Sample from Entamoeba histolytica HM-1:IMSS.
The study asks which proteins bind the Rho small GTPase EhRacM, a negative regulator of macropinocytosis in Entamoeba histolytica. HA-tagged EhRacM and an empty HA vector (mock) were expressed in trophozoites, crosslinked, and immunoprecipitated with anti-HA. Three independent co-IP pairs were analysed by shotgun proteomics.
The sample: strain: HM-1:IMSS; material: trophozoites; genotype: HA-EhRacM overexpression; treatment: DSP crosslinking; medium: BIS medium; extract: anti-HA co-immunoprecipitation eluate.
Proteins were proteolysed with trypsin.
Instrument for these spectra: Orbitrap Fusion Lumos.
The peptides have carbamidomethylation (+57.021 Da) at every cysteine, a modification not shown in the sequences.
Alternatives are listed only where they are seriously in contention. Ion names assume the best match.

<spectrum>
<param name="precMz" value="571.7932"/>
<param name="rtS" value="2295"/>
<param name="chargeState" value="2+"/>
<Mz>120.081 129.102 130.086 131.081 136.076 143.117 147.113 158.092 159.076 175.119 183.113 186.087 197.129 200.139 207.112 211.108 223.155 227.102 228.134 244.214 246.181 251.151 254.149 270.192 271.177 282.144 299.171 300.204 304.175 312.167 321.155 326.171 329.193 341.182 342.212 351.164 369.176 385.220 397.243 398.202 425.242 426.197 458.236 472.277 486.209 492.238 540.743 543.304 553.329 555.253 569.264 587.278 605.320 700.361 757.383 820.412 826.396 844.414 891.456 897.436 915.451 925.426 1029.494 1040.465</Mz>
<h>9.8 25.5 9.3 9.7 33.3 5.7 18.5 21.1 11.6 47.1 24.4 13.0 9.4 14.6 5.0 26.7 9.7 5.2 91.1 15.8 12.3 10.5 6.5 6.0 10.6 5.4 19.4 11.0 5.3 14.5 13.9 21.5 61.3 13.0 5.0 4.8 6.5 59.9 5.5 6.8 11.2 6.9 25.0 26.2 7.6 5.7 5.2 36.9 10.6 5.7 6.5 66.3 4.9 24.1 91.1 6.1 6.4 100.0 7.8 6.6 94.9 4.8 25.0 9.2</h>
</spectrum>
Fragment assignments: y(1) (175.119), y(3) (329.193), y(4) (458.236), y(5) (587.278), y(6) (700.361), y(7) (757.383), y(8) (844.414), y(9) (915.451), y(10) (1029.494), b(2) (228.134), b(3) (299.171), y(1)-17 (158.092), y(3)-17 (312.167), y(5)-18 (569.264), y(9)-18 (897.436), b(2)-17 (211.108), b(3)-17 (282.144), b(4)-17 (369.176), b(5)-17 (426.197), a(2) (200.139), a(3) (271.177), int AS-28 (131.081), int AS (159.076), int NA (186.087), int EP (227.102)
Sequences that fit: {"LNASGIEEPGR": 0.99}
Formula: C47H79N15O18
Backbone bonds with an ion: 9 of 10
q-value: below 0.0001
Order not shown by the fragments: P9-G10